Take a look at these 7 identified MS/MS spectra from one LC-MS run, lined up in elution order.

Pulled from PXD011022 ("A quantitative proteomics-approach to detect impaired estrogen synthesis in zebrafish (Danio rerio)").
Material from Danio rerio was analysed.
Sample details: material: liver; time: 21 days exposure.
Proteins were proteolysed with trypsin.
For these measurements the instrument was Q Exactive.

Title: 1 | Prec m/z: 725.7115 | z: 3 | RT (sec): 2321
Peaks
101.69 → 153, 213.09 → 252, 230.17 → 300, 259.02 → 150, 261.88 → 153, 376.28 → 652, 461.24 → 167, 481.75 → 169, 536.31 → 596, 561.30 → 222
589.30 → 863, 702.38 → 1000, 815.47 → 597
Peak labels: b4 at 702.38, b3 at 589.30, y1 at 376.28, b5 at 815.47, y2 at 536.31, whole tag at 230.17, int PD at 213.09, a3 at 561.30, b2 at 461.24
Proposed peptide: (+229.16)-AC(+57.02)QLIPDEGLANQC(+57.02)K(+229.16)
Confidence in the match: good

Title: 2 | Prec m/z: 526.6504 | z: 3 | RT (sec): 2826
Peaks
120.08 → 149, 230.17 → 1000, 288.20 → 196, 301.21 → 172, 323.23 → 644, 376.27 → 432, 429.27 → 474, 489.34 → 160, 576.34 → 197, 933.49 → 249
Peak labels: whole tag at 230.17, y3²⁺ at 323.23, b2 at 429.27, y1 at 376.27, b6 at 933.49, b3 at 576.34, b1 at 301.21, immonium F at 120.08
Proposed peptide: (+229.16)-AQFLEDIRK(+229.16)
Confidence in the match: firm

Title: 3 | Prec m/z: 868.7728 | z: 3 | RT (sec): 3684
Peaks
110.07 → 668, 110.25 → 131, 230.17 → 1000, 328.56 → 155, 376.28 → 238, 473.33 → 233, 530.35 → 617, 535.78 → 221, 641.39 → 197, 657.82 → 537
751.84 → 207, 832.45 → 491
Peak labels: whole tag at 230.17, immonium H at 110.07, y3 at 530.35, b9²⁺ at 657.82, b5 at 832.45, y1 at 376.28, y2 at 473.33, b7²⁺ at 535.78, b11²⁺ at 751.84, y4-NH3 at 641.39
Proposed peptide: (+229.16)-C(+57.02)TLIDHTEDMGMISIQGPK(+229.16)
Confidence in the match: good

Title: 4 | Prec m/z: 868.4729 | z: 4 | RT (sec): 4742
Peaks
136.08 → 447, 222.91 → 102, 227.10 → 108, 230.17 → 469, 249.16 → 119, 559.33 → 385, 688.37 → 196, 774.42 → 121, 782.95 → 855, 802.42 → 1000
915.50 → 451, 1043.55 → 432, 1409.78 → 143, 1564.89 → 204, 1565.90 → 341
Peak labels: b5 at 802.42, y9²⁺ at 782.95, whole tag at 230.17, b6 at 915.50, immonium Y at 136.08, b7 at 1043.55, b3 at 559.33, y9+i at 1565.90, y9 at 1564.89, b4 at 688.37, a5 at 774.42, int PE at 227.10
Proposed peptide: (+229.16)-ITDENLQSQTTGLYIPEYEEALK(+229.16)K(+229.16)
Confidence in the match: good

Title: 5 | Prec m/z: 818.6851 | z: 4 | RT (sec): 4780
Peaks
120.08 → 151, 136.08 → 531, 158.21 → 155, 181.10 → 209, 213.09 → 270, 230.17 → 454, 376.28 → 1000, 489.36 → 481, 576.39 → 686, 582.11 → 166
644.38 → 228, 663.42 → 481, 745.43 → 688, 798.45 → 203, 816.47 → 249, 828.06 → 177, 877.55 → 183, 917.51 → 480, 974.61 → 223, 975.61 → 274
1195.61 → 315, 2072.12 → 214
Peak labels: y1 at 376.28, b5 at 745.43, y3 at 576.39, immonium Y at 136.08, y2 at 489.36, y4 at 663.42, b7 at 917.51, whole tag at 230.17, b9 at 1195.61, y7+i at 975.61, int DP at 213.09, b6 at 816.47, b4 at 644.38, y7 at 974.61, b6-H2O at 798.45, y6 at 877.55, immonium F at 120.08
Proposed peptide: (+229.16)-ALETTATYDPSTQEFVLNSPTISSIK(+229.16)
Confidence in the match: good

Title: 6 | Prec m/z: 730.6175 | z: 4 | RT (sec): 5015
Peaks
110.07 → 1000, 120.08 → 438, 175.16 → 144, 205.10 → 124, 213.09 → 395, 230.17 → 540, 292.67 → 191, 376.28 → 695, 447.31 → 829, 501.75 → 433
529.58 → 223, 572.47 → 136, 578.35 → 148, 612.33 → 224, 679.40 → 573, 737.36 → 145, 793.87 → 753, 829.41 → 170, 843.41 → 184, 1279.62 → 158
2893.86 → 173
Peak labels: immonium H at 110.07, y2 at 447.31, b12²⁺ at 793.87, y1 at 376.28, y4 at 679.40, whole tag at 230.17, immonium F at 120.08, b7²⁺ at 501.75, int PD at 213.09, b4 at 612.33, b12³⁺ at 529.58, b13²⁺ at 843.41, y3 at 578.35
Proposed peptide: (+229.16)-TGSHFWGFEGHNVIPDMVTMAK(+229.16)
Confidence in the match: good

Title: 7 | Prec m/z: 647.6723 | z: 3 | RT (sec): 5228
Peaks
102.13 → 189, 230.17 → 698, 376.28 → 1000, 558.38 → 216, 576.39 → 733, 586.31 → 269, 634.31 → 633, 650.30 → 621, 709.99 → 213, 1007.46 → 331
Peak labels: y1 at 376.28, y3 at 576.39, whole tag at 230.17, b4 at 650.30, b7 at 1007.46, b4-CH4SO at 586.31, y3-H2O at 558.38
Proposed peptide: (+229.16)-M(+15.99)DSALEDLNMSLK(+229.16)
Confidence in the match: good